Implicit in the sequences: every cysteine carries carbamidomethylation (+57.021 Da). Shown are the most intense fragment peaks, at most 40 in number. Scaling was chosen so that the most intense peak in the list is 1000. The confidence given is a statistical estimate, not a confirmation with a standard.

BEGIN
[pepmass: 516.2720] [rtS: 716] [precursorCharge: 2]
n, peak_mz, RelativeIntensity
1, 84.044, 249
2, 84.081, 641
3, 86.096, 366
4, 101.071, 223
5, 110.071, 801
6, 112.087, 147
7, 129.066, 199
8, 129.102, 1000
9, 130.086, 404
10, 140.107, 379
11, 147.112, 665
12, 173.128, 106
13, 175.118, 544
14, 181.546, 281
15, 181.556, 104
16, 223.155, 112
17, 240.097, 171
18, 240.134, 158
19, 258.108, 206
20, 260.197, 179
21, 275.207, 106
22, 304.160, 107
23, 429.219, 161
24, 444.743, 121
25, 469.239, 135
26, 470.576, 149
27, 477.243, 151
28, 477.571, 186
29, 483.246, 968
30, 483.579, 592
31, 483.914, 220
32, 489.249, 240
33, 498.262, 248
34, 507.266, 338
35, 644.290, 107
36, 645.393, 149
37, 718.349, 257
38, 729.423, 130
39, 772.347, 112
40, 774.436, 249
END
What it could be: {"QEEKEQIK": 0.99}
Chemical formula: C43H74N12O17 | Calculated monoisotopic mass: 1030.5295 Da | Precursor mass error: -0.0 ppm | Intensity explained: 43% | Observed mass: 1030.529 Da | Residues whose order the peaks leave open: Q1-E2, K4-E5
Annotated peaks: y1-H2O = 129.102; y1 = 147.112; imm. K-NH3 = 84.081; y1-NH3 = 130.086; imm. L/I = 86.096; precursor-H2O^2 = 507.266; imm. E-H2O = 84.044; y6 = 774.436; a1 = 101.071; b2 = 258.108; y2 = 260.197; b2-H2O = 240.097; y5 = 645.393; b6 = 772.347; b5 = 644.290

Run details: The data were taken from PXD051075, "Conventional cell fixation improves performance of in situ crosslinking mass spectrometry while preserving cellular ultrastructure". Species listed for the study: Escherichia coli and Homo sapiens. Conditions of this sample: strain: A549; material: cells; treatment: 4% formaldehyde fixation; dose: 1 mM labeling reagent; time: 30 min labeling; medium: Ham's F-12K with 10% FBS. Proteolysis: trypsin. Acquired on Orbitrap Eclipse with HCD.